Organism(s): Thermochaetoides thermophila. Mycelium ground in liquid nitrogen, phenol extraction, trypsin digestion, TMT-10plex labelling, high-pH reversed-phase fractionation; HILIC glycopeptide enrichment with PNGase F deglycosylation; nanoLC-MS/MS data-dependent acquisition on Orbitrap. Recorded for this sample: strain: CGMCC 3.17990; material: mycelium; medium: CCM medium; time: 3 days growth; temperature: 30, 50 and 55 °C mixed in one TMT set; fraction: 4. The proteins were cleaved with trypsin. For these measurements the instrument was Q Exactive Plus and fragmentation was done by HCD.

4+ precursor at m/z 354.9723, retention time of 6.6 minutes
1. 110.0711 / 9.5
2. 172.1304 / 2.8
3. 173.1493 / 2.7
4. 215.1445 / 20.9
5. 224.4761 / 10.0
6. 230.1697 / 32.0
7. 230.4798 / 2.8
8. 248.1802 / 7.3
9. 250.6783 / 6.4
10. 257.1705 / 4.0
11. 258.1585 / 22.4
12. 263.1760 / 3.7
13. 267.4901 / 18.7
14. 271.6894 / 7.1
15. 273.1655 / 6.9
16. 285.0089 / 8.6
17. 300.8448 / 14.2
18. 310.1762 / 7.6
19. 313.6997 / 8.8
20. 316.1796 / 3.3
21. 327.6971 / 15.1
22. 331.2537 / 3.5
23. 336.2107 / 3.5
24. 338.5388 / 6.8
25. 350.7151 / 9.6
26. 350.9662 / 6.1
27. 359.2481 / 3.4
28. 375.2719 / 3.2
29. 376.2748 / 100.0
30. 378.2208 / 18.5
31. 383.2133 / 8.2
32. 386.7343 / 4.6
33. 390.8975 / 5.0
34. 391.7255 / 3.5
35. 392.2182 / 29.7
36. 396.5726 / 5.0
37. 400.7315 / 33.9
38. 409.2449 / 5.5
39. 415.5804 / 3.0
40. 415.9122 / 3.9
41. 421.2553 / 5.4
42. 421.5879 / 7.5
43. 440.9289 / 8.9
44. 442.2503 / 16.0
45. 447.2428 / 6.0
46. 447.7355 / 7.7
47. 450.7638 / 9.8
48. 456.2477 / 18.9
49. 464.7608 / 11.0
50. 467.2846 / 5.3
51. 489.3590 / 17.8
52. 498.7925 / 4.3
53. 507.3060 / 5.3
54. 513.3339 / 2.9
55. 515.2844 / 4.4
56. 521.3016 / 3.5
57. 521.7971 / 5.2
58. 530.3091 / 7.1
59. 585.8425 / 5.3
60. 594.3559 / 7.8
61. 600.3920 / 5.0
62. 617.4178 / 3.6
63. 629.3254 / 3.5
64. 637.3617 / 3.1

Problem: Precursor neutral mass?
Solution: By the relation M = (m/z − 1.00728) × 4, M is 1415.860 Da.

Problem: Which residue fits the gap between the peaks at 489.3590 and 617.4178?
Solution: A residue mass of 128.0586, that of glutamine (Q), matches the observed gap of 128.0588.

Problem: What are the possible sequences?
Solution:
1. (+229.16)-RREEQLK(+229.16) (0.90)

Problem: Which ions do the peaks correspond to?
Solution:
  376.2748 y1
  489.3590 y2
  617.4178 y3
  271.6894 b2++
  336.2107 b3++
  224.4761 b3+++
  400.7315 b4++
  267.4901 b4+++
  464.7608 b5++
  310.1762 b5+++
  521.3016 b6++
  359.2481 y1-NH3
  600.3920 y3-NH3
  263.1760 b2-NH3++
  327.6971 b3-NH3++
  391.7255 b4-H2O++
  392.2182 b4-NH3++
  456.2477 b5-NH3++
  350.7151 parent-NH3++++
  230.1697 tag ion
  350.9662 parent-NH3++++ isotope

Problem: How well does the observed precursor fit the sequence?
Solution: -0.9 ppm, based on a calculated m/z of 354.9726.

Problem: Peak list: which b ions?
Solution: b2, b3, b4, b5 and b6.

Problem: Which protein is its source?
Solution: LysM domain-containing protein (CTHT_0025200, G0S5W8, Chaetomium thermophilum), residues 127 to 133.

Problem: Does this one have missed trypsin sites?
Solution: The sequence shows 2: after R1 and R2.